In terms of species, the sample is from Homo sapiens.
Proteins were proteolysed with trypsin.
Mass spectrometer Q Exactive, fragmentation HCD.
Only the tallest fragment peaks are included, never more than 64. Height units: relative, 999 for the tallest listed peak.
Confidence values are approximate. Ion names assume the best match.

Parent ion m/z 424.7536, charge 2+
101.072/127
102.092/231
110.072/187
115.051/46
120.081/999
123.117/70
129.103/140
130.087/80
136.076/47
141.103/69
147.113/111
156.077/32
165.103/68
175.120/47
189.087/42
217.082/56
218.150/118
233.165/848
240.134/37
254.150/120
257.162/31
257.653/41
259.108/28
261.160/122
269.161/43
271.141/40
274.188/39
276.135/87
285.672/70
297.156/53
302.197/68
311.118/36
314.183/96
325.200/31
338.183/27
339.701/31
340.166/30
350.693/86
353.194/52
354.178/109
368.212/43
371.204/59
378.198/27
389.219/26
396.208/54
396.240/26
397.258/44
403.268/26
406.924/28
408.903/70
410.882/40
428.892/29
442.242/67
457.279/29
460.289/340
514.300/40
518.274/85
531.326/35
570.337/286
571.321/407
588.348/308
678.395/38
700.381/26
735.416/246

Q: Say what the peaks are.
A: 115.051: GG internal, 120.081: imm F, 129.103: y1-H2O, 130.087: y1-NH3, 147.113: y1, 233.165: a2, 257.162: GAK internal, 257.653: y6-NH3++, 261.160: b2, 276.135: FGA internal, 285.672: b6-H2O++, 314.183: b7-H2O++, 368.212: y8++, 371.204: b4-H2O, 389.219: b4, 460.289: y5, 514.300: y6-NH3, 531.326: y6, 570.337: b6-H2O, 571.321: b6-NH3, 588.348: b6, 735.416: y8

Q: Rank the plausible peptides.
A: LFGAKAGGK (prob. 0.99)